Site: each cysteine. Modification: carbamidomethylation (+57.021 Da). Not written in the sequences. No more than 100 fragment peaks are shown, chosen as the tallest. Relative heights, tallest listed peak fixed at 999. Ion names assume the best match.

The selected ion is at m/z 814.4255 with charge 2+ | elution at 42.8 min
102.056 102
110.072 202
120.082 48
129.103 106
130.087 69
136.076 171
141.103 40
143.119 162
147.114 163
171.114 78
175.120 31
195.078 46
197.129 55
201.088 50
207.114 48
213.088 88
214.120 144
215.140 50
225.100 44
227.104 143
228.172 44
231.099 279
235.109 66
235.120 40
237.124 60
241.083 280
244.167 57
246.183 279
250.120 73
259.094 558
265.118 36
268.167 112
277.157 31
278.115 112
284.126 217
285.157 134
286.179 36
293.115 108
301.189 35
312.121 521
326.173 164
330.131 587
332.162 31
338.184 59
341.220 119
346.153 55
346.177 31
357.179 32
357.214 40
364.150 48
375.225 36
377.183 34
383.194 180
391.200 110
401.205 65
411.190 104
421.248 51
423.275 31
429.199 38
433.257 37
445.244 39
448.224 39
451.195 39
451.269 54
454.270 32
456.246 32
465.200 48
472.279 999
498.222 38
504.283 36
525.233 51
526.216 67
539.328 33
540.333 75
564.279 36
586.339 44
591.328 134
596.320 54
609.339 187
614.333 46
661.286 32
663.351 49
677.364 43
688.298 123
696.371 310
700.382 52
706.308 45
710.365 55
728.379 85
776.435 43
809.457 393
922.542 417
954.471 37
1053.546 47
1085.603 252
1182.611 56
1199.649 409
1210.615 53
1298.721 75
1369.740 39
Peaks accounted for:
472.279  y4
330.131  b3
259.094  b2
312.121  b3-H2O
922.542  y8
1199.649  y10
809.457  y7
696.371  y6
241.083  b2-H2O
246.183  y2
231.099  a2
1085.603  y9
110.072  imm. H
609.339  y5
136.076  imm. Y
326.173  int PEV
147.114  y1
143.119  int AV-CO
214.120  int VN
227.104  int PE
591.328  y5-H2O
285.157  int AVN
688.298  b6-H2O
278.115  int NY
391.200  int NYL
129.103  y1-H2O
411.190  b4-H2O
102.056  a1
171.114  int AV
1298.721  y11
250.120  int NY-CO
130.087  y1-NH3
526.216  b5-NH3
401.205  a4
338.184  int LSH
1182.611  y10-NH3
451.269  int LLSH
525.233  b5-H2O
201.088  int EA
706.308  b6
225.100  int SH
228.172  y2-H2O
235.120  int HP
357.214  y3-H2O
448.224  int AVNY
451.195  int SHPE
429.199  b4
375.225  y3
504.283  int NYLL
377.183  int VNY
454.270  y4-H2O
277.157  int YL
Peptide candidates: {"EEAVNYLLSHPEVK": 0.99}
Modifications: none | Molecular formula: C73H114N18O24 | Intensity explained: 76%

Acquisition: The material is from Homo sapiens. Conditions of this sample: clinical group: histologically normal; time: adult; material: liver; extract: basic reversed-phase peptide fractionation; method: basic reversed-phase fractionation, LTQ Orbitrap Velos; fraction: 03. Fragmentation mode: HCD.